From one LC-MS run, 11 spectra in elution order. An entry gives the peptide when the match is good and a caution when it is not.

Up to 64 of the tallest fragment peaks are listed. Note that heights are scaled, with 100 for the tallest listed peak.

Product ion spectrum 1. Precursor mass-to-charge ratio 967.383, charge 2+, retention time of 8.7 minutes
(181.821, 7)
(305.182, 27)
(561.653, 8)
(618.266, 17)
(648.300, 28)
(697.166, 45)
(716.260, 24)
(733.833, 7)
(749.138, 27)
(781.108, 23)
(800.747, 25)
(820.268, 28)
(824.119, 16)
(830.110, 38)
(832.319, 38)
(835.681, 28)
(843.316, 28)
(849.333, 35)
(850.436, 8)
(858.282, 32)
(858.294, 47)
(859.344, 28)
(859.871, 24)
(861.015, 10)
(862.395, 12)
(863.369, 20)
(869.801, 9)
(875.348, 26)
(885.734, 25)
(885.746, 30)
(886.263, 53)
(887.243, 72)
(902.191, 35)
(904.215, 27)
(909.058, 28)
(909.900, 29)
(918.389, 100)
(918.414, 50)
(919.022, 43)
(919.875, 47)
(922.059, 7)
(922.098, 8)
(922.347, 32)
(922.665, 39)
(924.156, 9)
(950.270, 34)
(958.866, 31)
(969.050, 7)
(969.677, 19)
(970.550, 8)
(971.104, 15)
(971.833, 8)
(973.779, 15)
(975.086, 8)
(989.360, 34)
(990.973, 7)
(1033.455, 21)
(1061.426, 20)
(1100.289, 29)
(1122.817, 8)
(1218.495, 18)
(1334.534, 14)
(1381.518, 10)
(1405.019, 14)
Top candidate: SERPC(cam)DEDKTDS(ph)ETGK
Chance of being right: 75%
Alternatives: SERPC(cam)DEDKT(ph)DSETGK 10%; other 15%
Localization is not certain.
Organism: Homo sapiens
Labelled peaks (top candidate): 305.182 = y3; 618.266 = y6-H3PO4; 716.260 = y6; 859.344 = y14 2+; 918.389 = precursor-H3PO4 2+; 958.866 = precursor-NH3 2+; 989.360 = b8; 1218.495 = b10

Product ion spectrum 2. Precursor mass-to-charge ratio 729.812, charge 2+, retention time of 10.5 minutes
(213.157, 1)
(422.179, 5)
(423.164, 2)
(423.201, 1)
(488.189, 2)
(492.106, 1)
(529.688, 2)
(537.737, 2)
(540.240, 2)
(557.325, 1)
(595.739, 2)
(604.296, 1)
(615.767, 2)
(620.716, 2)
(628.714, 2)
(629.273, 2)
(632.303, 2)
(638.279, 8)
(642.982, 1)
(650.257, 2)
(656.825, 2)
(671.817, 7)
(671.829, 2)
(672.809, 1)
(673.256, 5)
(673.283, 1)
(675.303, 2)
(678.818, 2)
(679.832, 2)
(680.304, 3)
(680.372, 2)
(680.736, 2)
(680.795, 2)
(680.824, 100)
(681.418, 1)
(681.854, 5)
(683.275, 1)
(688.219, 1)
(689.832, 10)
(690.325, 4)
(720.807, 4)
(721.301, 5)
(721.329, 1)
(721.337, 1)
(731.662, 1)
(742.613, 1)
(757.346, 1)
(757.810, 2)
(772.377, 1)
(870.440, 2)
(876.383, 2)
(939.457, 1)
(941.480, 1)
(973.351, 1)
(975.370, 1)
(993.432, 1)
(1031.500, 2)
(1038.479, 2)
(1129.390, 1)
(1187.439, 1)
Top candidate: LVTGDRNNS(ph)SC(cam)R
Chance of being right: 85%
Alternatives: other 15%
Mods: phosphorylation on S9 and carbamidomethylation on C11
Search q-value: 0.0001
Organism: Homo sapiens
Residues the ladder does not order: T3-D5, R6-N8, S10-R12
Labelled peaks: 213.157 = b2; 422.179 = y3; 673.256 = y11 2+; 680.824 = precursor-H3PO4 2+; 720.807 = precursor-H2O 2+; 721.301 = precursor-NH3 2+; 870.440 = b8; 939.457 = b9-H3PO4; 973.351 = y7

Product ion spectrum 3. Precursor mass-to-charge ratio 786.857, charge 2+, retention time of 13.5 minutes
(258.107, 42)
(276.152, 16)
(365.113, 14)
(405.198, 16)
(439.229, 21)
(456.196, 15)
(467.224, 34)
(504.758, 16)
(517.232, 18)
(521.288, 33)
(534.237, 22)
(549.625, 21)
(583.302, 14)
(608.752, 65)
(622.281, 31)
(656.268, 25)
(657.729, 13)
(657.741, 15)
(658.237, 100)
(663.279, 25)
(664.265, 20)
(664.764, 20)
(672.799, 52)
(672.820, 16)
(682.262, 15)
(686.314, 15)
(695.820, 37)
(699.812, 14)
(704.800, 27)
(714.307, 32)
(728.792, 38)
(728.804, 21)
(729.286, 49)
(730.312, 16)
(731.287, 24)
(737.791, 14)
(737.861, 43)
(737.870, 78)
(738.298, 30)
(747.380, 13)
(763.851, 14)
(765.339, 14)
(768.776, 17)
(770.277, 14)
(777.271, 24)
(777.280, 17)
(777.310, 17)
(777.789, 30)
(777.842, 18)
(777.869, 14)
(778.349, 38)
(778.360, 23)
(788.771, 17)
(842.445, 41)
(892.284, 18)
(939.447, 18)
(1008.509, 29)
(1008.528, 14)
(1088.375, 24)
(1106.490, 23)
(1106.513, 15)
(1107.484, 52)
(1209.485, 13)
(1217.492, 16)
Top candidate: IDTHPS(ph)PSHSSTVK
Chance of being right: 98%
Mods: phosphorylation on S6
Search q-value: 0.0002
Organism: Homo sapiens
Residues the ladder does not order: P5-S6, P7-H9, S10-T12, V13-K14
Labelled peaks: 439.229 = a4; 467.224 = b4; 504.758 = y10-H3PO4 2+; 521.288 = y5; 622.281 = y11 2+; 664.265 = b12 2+; 664.764 = b12 2+ isotope; 672.799 = y12 2+; 704.800 = b13-H2O 2+; 730.312 = y13 2+; 731.287 = b6; 737.870 = precursor-H3PO4 2+; 777.842 = precursor-H2O 2+; 778.349 = precursor-NH3 2+; 842.445 = y8; 1008.509 = y10-H3PO4; 1106.490 = y10

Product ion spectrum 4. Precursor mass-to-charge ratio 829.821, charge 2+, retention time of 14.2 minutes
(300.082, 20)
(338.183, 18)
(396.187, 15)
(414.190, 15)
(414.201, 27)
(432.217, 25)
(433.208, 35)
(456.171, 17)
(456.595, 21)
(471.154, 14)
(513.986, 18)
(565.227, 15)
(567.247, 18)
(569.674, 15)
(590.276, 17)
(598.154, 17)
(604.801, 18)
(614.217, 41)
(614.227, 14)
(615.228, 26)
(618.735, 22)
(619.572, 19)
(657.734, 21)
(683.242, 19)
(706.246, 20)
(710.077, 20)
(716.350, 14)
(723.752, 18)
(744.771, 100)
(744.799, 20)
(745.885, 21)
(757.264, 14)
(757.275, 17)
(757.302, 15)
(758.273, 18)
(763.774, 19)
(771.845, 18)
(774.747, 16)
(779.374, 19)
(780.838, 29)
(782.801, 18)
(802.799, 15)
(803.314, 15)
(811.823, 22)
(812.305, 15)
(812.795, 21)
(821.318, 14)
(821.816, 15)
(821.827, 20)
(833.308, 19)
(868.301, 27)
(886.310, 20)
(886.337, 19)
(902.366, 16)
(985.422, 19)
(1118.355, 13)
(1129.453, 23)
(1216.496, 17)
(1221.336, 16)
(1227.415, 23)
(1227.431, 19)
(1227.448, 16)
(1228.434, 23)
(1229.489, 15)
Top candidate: AVSSSPDEETGS(ph)PC(cam)R
Chance of being right: 85%
Alternatives: other 15%
Mods: phosphorylation on S12 and carbamidomethylation on C14
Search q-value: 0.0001
Organism: Homo sapiens
Residues the ladder does not order: A1-V2, P6-E8, T10-S12, P13-R15
Labelled peaks: 414.190 = y3-H2O; 414.201 = b5-H2O; 432.217 = b5; 565.227 = y10-H3PO4 2+; 614.217 = y10 2+; 657.734 = y11 2+; 744.771 = y13 2+; 757.275 = y6; 780.838 = precursor-H3PO4 2+; 821.318 = precursor-NH3 2+; 821.816 = precursor-NH3 2+ isotope; 868.301 = y7-H2O; 886.310 = y7; 902.366 = b9; 985.422 = b10-H2O; 1129.453 = b12-H3PO4; 1216.496 = y11-H3PO4; 1227.431 = y10; 1227.448 = b12; 1228.434 = y10 isotope

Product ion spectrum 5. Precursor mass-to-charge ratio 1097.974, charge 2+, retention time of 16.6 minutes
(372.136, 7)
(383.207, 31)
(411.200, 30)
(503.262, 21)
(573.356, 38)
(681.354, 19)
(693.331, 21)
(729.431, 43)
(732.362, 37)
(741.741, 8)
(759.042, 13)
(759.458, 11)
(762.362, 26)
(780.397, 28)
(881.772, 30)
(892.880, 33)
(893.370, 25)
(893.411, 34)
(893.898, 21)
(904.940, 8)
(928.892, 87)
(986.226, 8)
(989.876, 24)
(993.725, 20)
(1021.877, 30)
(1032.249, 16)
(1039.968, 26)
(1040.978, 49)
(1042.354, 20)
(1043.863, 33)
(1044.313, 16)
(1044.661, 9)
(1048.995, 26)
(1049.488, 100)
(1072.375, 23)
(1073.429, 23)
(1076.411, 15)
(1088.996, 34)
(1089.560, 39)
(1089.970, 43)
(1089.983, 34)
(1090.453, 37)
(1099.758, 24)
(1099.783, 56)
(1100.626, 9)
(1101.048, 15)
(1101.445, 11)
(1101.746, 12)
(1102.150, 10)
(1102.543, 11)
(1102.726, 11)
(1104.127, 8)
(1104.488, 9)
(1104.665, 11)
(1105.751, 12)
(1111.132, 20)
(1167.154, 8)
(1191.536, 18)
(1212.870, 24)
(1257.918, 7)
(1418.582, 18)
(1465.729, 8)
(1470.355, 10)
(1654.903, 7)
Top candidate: GGPGAAPGGASPASSSSAASS(ph)PSSGR
Chance of being right: 40%
Alternatives: GGPGAAPGGASPASSSSAAS(ph)SPSSGR 15%; other 45%
Localization is not certain.
Labelled peaks (top candidate): 383.207 = a6; 411.200 = b6; 503.262 = y5; 693.331 = b10; 762.362 = b11-H2O; 892.880 = y20 2+; 1048.995 = precursor-H3PO4 2+; 1073.429 = y11; 1191.536 = b16-H2O

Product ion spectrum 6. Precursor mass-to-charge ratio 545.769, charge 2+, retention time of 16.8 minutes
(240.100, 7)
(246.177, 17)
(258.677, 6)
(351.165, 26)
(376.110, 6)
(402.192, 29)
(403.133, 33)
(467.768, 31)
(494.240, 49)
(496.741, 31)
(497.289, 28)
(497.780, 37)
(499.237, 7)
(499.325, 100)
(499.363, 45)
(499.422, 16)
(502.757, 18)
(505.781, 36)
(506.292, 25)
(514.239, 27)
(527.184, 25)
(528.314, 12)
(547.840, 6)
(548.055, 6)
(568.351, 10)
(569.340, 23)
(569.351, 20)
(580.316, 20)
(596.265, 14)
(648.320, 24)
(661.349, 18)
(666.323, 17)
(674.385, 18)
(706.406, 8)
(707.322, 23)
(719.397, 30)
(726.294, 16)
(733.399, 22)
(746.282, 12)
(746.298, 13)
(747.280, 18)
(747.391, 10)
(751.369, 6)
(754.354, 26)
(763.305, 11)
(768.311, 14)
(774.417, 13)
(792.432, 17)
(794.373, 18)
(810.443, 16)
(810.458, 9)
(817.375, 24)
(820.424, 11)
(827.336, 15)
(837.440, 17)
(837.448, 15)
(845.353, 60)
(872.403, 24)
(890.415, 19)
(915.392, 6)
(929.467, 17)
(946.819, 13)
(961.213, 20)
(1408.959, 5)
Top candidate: SLSHS(ph)PGVVK
Chance of being right: 99%
Mods: phosphorylation on S5
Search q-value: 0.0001
Organism: Homo sapiens
Residues the ladder does not order: S1-L2, P6-G7, V9-K10
Labelled peaks: 246.177 = y2; 402.192 = y7 2+; 494.240 = b5-H3PO4; 499.325 = y5; 568.351 = y6-H3PO4; 648.320 = b7-H3PO4; 666.323 = y6; 746.282 = b7; 747.391 = b8-H3PO4; 792.432 = y8-H3PO4; 827.336 = b8-H2O; 845.353 = b8; 872.403 = y8-H2O; 890.415 = y8

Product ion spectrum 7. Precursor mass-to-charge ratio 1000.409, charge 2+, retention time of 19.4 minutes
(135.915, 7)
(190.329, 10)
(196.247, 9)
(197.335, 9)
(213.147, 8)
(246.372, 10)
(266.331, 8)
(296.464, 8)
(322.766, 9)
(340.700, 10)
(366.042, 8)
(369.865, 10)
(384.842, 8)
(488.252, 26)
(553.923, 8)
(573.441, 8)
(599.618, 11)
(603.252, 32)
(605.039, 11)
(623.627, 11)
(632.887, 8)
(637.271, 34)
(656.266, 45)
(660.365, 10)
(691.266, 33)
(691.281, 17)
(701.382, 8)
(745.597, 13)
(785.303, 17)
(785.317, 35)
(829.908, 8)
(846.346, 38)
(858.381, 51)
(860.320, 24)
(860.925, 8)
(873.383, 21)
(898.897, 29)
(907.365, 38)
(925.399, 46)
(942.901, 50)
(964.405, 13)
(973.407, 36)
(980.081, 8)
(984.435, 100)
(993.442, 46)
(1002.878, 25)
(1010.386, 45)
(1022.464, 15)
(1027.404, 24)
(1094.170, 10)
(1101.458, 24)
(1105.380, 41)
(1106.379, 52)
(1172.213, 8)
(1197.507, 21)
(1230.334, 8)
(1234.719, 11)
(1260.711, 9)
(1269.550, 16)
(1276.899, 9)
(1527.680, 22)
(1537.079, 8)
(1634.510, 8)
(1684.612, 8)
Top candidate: SVGDDEELQQNESGTS(ph)PK
Chance of being right: 80%
Alternatives: SVGDDEELQQNESGT(ph)SPK 10%
Localization is not certain.
Organism: Homo sapiens
Labelled peaks (top candidate): 656.266 = y6; 785.303 = y7; 858.381 = y16-H3PO4 2+; 907.365 = y16 2+; 973.407 = b9; 1010.386 = y9-NH3; 1027.404 = y9; 1101.458 = b10; 1197.507 = b11-H2O

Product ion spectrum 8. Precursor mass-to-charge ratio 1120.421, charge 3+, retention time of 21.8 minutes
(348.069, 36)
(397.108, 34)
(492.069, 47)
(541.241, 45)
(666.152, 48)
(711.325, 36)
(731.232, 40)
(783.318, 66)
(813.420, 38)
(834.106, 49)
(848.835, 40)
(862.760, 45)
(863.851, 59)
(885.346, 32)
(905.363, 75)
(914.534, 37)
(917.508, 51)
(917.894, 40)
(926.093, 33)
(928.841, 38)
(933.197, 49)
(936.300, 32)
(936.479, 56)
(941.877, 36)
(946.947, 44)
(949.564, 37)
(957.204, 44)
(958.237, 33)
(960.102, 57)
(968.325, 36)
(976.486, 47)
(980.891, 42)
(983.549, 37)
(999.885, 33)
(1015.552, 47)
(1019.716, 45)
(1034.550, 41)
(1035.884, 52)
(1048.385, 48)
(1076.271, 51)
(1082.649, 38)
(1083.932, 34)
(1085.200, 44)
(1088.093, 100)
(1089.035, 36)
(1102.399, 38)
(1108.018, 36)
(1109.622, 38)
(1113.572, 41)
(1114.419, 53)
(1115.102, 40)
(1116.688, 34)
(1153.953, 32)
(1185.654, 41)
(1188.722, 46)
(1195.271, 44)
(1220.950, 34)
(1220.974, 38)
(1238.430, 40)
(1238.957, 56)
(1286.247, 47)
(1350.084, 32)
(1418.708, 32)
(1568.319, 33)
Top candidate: SSSGNENDEQDSDNANMSTQS(ph)PVSSEEYDR
Chance of being right: 30%
Alternatives: SSSGNENDEQDSDNANMS(ph)TQSPVSSEEYDR 15%; SSSGNENDEQDSDNANMST(ph)QSPVSSEEYDR 10%; other 45%
Localization is not certain.
Labelled peaks (top candidate): 541.241 = y9 2+; 885.346 = y7; 905.363 = y15 2+; 1048.385 = b10; 1114.419 = precursor-H2O 3+

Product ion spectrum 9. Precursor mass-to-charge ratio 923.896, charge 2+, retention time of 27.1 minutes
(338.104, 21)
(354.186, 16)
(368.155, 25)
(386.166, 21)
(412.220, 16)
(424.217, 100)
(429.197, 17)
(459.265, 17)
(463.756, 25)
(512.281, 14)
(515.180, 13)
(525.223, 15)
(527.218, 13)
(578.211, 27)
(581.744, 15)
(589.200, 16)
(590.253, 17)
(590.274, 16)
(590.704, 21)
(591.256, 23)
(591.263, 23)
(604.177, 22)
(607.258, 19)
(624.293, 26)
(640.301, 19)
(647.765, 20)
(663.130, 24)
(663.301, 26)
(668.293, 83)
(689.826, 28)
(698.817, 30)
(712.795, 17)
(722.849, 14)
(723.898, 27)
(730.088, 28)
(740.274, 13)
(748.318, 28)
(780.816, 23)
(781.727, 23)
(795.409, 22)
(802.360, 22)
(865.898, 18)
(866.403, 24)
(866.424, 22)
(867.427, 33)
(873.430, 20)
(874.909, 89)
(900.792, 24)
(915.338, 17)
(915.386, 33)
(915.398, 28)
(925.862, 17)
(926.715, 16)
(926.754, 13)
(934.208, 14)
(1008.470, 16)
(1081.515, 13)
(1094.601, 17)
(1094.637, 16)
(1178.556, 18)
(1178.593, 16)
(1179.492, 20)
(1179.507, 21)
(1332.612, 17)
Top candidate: (pyro)-QQIAEDPELTHSS(ph)SNK
Chance of being right: 25%
Alternatives: (pyro)-QQIAEDPELTHS(ph)SSNK 25%; (pyro)-QQIAEDPELTHSSS(ph)NK 25%; (pyro)-QQIAEDPELT(ph)HSSSNK 10%
Localization is not certain.
Organism: Homo sapiens
Labelled peaks (top candidate): 424.217 = b4; 429.197 = internal IAED; 515.180 = y4; 581.744 = y10-NH3 2+; 590.253 = y10 2+; 647.765 = y11 2+; 663.301 = y12-H3PO4 2+; 668.293 = b6; 698.817 = y13-H3PO4 2+; 748.318 = b7-NH3; 874.909 = precursor-H3PO4 2+; 915.386 = precursor-NH3 2+; 1081.515 = y10-H3PO4; 1179.507 = y10; 1332.612 = b12

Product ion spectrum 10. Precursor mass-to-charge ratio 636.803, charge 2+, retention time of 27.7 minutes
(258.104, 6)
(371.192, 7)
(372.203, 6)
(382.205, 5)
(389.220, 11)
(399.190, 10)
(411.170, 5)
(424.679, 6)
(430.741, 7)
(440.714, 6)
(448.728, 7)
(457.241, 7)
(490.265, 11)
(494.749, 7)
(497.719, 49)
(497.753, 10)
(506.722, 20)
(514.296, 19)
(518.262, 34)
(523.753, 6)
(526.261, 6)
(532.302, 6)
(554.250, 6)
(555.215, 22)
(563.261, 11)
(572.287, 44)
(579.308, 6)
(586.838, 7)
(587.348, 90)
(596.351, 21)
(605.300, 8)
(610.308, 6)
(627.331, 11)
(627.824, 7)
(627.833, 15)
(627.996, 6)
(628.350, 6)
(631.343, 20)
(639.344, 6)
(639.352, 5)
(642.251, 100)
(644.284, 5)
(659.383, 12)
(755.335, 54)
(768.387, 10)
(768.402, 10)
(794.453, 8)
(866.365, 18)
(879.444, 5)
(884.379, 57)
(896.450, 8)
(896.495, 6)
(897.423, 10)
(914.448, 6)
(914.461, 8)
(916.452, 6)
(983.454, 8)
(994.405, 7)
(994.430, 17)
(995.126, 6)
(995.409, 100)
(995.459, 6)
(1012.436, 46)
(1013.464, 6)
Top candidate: FIQELSGSS(ph)PK
Chance of being right: 90%
Alternatives: FIQELSGS(ph)SPK 10%
Localization is not certain.
Mods: phosphorylation on S9
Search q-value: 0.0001
Organism: Homo sapiens
Residues the ladder does not order: G7-K11
Labelled peaks (top candidate): 371.192 = internal IQE; 389.220 = b3; 457.241 = y5-H3PO4; 490.265 = a4; 497.719 = y9-H2O 2+; 506.722 = y9 2+; 518.262 = b4; 555.215 = y5; 563.261 = y10 2+; 631.343 = b5; 642.251 = y6; 755.335 = y7; 866.365 = y8-H2O; 884.379 = y8; 914.461 = y9-H3PO4; 994.430 = y9-H2O; 995.409 = y9-NH3; 1012.436 = y9

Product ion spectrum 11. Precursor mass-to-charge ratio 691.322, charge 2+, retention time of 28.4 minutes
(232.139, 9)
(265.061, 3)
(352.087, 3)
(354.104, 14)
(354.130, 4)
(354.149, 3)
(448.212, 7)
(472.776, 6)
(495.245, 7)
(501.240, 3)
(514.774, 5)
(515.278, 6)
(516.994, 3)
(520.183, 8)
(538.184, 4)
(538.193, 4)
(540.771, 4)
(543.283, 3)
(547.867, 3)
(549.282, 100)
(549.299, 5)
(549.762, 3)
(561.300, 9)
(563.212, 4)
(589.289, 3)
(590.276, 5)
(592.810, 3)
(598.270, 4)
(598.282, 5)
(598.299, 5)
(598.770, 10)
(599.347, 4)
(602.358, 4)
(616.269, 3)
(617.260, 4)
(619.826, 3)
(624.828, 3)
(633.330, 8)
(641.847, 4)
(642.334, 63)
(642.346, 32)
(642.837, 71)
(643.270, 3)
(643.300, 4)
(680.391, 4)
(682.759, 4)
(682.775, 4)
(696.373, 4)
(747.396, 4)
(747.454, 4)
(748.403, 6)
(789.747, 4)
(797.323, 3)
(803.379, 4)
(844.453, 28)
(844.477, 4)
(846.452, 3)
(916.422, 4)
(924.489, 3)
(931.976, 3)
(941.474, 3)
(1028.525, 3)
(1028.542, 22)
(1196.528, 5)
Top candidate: SVS(ph)PSPSVLSEGR
Chance of being right: 99%
Mods: phosphorylation on S3
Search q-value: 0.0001
Organism: Homo sapiens
Residues the ladder does not order: S1-V2, P4-S5, S7-V8, S10-E11, G12-R13
Labelled peaks: 232.139 = y2; 352.087 = internal S(ph)PS; 354.104 = b3; 448.212 = y4; 514.774 = y10 2+; 515.278 = y10 2+ isotope; 520.183 = b5-H2O; 538.193 = b5; 543.283 = y5-H2O; 549.282 = y11-H3PO4 2+; 561.300 = y5; 598.270 = y11 2+; 642.334 = precursor-H3PO4 2+; 642.346 = y6-H2O; 642.837 = precursor-H3PO4 2+ isotope; 747.396 = y7; 844.453 = y8; 916.422 = b9-H2O; 1028.542 = y10

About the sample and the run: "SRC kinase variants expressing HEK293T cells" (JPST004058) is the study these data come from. Species of origin: Homo sapiens. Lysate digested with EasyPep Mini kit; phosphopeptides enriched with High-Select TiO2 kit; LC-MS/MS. Protein cleavage by trypsin.